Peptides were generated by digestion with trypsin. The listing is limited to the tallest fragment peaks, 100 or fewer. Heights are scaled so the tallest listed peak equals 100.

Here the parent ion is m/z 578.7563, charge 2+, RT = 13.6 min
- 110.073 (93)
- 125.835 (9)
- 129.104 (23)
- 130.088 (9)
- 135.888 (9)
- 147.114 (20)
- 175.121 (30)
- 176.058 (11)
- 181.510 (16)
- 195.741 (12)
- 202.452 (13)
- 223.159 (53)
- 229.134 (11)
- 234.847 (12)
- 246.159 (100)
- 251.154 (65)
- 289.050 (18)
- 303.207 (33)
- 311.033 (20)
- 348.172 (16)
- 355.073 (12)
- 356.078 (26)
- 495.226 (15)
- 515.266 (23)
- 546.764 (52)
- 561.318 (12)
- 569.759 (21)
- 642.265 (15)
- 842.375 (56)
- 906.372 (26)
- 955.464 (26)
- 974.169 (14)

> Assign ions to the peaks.
175.121 (y1 +R), 246.159 (y2 +A), 515.266 (y5 +PGD), 906.372 (y8 +DEM[Oxidation]), 251.154 (b2 +HL), 495.226 (b4 +DE), 642.265 (b5 +M[Oxidation]), 229.134 (y2-17), 842.375 (y8-64), 955.464 (y9-64), 348.172 (b3-18), 223.159 (a2), 546.764 (p-64^2), 569.759 (p-18^2), 110.073 (H immonium)

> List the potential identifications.
HLDEM[Oxidation]PGDAR - 99%

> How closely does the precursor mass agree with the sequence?
Error +0.2 ppm vs. calculated m/z 578.7562.